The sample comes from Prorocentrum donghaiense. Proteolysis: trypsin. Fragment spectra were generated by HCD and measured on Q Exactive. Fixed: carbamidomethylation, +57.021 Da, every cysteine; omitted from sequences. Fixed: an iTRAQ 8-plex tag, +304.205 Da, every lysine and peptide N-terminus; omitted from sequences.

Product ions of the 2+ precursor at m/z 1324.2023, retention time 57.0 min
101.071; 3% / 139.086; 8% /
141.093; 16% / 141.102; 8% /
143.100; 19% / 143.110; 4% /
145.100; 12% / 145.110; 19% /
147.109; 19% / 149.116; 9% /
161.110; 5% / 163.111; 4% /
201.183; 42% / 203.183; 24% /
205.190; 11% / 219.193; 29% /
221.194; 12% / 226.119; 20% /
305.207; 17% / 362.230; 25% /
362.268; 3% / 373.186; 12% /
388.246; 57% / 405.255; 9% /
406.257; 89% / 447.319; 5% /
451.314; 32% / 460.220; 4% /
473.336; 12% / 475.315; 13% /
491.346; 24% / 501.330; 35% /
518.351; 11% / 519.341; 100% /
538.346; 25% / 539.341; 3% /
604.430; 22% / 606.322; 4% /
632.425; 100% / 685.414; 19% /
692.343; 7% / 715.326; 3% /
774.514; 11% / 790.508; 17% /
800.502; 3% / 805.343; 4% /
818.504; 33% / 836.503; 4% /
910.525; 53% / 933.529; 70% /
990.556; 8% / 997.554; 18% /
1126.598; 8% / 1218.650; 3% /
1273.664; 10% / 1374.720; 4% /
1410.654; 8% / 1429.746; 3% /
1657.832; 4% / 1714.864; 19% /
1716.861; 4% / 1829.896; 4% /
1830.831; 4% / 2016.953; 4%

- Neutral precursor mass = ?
  The calculation (m/z − 1.00728) × 2 returns 2646.390 Da.

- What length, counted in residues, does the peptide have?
  18 residues long.

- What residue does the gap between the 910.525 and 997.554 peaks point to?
  gap=87.029; residue=serine (S); residue mass=87.032

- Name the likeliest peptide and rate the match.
  TIIWN(deam)GPMGVFESPQFSK (high, 99%)

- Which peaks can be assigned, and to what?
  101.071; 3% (imm(Q)) / 139.086; 8% (n/a) /
141.093; 16% (n/a) / 141.102; 8% (n/a) /
143.100; 19% (n/a) / 143.110; 4% (n/a) /
145.100; 12% (n/a) / 145.110; 19% (n/a) /
147.109; 19% (n/a) / 149.116; 9% (n/a) /
161.110; 5% (n/a) / 163.111; 4% (n/a) /
201.183; 42% (n/a) / 203.183; 24% (n/a) /
205.190; 11% (n/a) / 219.193; 29% (n/a) /
221.194; 12% (n/a) / 226.119; 20% (internal PQ) /
305.207; 17% (n/a) / 362.230; 25% (n/a) /
362.268; 3% (n/a) / 373.186; 12% (internal PQF) /
388.246; 57% (n/a) / 405.255; 9% (n/a) /
406.257; 89% (b1) / 447.319; 5% (n/a) /
451.314; 32% (y1) / 460.220; 4% (n/a) /
473.336; 12% (n/a) / 475.315; 13% (n/a) /
491.346; 24% (a2) / 501.330; 35% (b2-18) /
518.351; 11% (n/a) / 519.341; 100% (b2) /
538.346; 25% (y2) / 539.341; 3% (n/a) /
604.430; 22% (a3) / 606.322; 4% (n/a) /
632.425; 100% (b3) / 685.414; 19% (y3) /
692.343; 7% (n/a) / 715.326; 3% (n/a) /
774.514; 11% (n/a) / 790.508; 17% (a4) /
800.502; 3% (n/a) / 805.343; 4% (n/a) /
818.504; 33% (b4) / 836.503; 4% (n/a) /
910.525; 53% (y5) / 933.529; 70% (b5) /
990.556; 8% (b6) / 997.554; 18% (y6) /
1126.598; 8% (y7) / 1218.650; 3% (b8) /
1273.664; 10% (y8) / 1374.720; 4% (b10) /
1410.654; 8% (n/a) / 1429.746; 3% (y10) /
1657.832; 4% (y12) / 1714.864; 19% (y13) /
1716.861; 4% (n/a) / 1829.896; 4% (y14) /
1830.831; 4% (n/a) / 2016.953; 4% (n/a)

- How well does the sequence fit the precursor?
  The mass error is -2.9 ppm, as the calculated m/z is 1324.2061.